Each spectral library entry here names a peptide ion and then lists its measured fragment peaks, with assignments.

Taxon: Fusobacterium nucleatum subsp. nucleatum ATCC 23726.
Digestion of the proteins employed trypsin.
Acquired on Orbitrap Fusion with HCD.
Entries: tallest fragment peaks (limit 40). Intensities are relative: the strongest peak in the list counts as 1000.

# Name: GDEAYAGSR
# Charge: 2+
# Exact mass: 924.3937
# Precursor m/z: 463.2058
|Peak m/z|int|ion|
|-----|-----|-----|
|711.381|171||
|624.312|293|y_6|
|612.312|852||
|595.291|95||
|576.337|106||
|553.275|505|y_5|
|515.259|332||
|477.268|128||
|390.211|378|y_4|
|359.030|364||
|319.173|208|y_3|
|306.659|288||
|302.147|89|y_3-NH3|
|302.099|130|b_3|
|289.162|96||
|275.208|133||
|258.133|144||
|235.075|121||
|216.098|1000|int. AGS|
|207.113|97||
|199.072|145||
|185.165|115||
|181.061|208||
|175.119|268|y_1|
|173.456|188||
|173.056|291|b_2|
|158.093|88|y_1-NH3|
|149.186|156||
|149.179|214||
|149.172|310||
|149.165|160||
|149.158|148||
|147.113|101||
|145.061|107|a_2|
|136.076|274|Imm-Y|
|130.086|99||
|129.102|331||
|127.050|200||
|105.066|198||
|102.055|193|Imm-E|
Estimated confidence: 0.99

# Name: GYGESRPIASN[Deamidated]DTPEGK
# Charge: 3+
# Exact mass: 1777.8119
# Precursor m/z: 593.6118
|Peak m/z|int|ion|
|-----|-----|-----|
|1412.628|32||
|1355.609|66||
|1129.517|156||
|1111.504|50||
|1101.516|41||
|1085.495|40||
|1028.465|250||
|931.463|35|b_9|
|919.401|45|y_9|
|913.439|141||
|848.364|82|y_8|
|842.401|59||
|798.414|46||
|779.872|374|y_15(2+)|
|770.867|58|y_15-H2O(2+)|
|761.333|64|y_7|
|751.361|30|y_14(2+)|
|727.374|30||
|711.379|67||
|686.840|134|y_13(2+)|
|646.305|87|y_6|
|640.342|49||
|612.346|47||
|531.278|190|y_5|
|430.231|332|y_4|
|430.204|51|int. GESR|
|412.220|46|y_4-H2O|
|333.178|33|y_3|
|315.167|44|y_3-H2O|
|284.125|48|int. PEG|
|278.114|37|b_3|
|227.103|66|int. PE|
|221.092|130|b_2|
|204.135|275|y_2|
|199.108|37|int. TP|
|193.097|1000|a_2|
|187.072|49|int. GE|
|186.124|47|y_2-H2O|
|173.455|41||
|147.113|72|y_1|
Estimated confidence: 0.99

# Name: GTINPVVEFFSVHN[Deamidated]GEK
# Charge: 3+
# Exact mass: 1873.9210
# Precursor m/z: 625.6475
|Peak m/z|int|ion|
|-----|-----|-----|
|1293.607|515|y_11|
|1275.596|121|y_11-H2O|
|1194.540|546|y_10|
|1176.530|195|y_10-H2O|
|1065.499|421|y_9|
|1047.488|96|y_9-H2O|
|961.440|99||
|918.430|499|y_8|
|900.420|100|y_8-H2O|
|771.363|563|y_7|
|745.368|119|y_13(2+)|
|684.330|215|y_6|
|647.310|126|y_11(2+)|
|585.263|726|y_5|
|567.252|216|y_5-H2O|
|565.297|96|b_6-NH3|
|532.288|135||
|448.204|702|y_4|
|439.158|156|int. HN[Deamidated]GE|
|425.240|231|int. PVVE|
|333.177|272|y_3|
|311.172|330|int. NPV|
|306.182|99||
|296.197|239|int. PVV|
|294.145|265||
|277.119|122|int. EF|
|254.150|460|b_3-H2O|
|249.124|98|int. EF-CO|
|229.118|285|int. VE|
|228.134|370|int. IN|
|226.155|142||
|212.103|182|int. NP|
|201.124|150|int. VE-CO|
|197.129|904|int. PV|
|187.144|146||
|183.113|200||
|173.452|479||
|171.149|158||
|169.134|1000|int. PV-CO|
|159.077|156|b_2|
Estimated confidence: 0.99

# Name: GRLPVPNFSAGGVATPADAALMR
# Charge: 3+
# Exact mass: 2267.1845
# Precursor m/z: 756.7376
|Peak m/z|int|ion|
|-----|-----|-----|
|1229.631|157|y_13|
|1224.686|147||
|1153.611|405|b_12|
|1065.453|368||
|1016.521|484|y_10|
|945.483|316|y_9|
|918.385|374||
|872.523|156||
|844.436|1000|y_8|
|771.317|292||
|747.383|156|y_7|
|734.432|167|b_7|
|684.285|113||
|676.347|170|y_6|
|600.372|160||
|569.258|196||
|561.319|472|y_5|
|538.304|206||
|523.336|385|b_5|
|495.341|173|a_5|
|422.722|159|y_8(2+)|
|406.194|238||
|319.162|215||
|316.133|471||
|298.122|214||
|235.119|144||
|233.096|111||
|228.135|103|int. GVA|
|226.119|104||
|215.139|129||
|215.085|152||
|212.103|218|int. PN|
|205.101|115||
|204.135|193||
|197.129|102|int. PV|
|187.144|161||
|175.119|110|y_1|
|169.134|130|int. PV-CO|
|160.079|153||
|157.097|136|int. GV|
Estimated confidence: 0.99

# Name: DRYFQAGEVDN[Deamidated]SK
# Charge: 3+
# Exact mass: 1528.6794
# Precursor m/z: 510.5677
|Peak m/z|int|ion|
|-----|-----|-----|
|892.492|145||
|802.449|192||
|793.424|361||
|790.450|195||
|753.370|194||
|749.336|199|y_7|
|710.328|537|b_5|
|689.364|412||
|682.333|202|a_5|
|674.362|147||
|671.353|160||
|661.368|170||
|616.345|162||
|599.296|559||
|582.269|660|b_4|
|563.269|277|y_5|
|554.274|333|a_4|
|503.284|138||
|491.245|212||
|464.200|318|y_4|
|435.200|393|b_3|
|380.213|231||
|349.173|545|y_3|
|286.141|163|int. GEV|
|277.640|224||
|272.136|262|b_2|
|255.109|207|b_2-NH3|
|234.145|1000|y_2|
|230.151|147||
|218.150|552||
|195.077|143||
|187.072|245|int. GE|
|175.119|324||
|157.134|364||
|147.113|663|y_1|
|143.118|385||
|136.076|237|Imm-Y|
|130.086|377|y_1-NH3|
|129.102|998|y_1-H2O|
|129.066|138|int. AG|
Estimated confidence: 0.99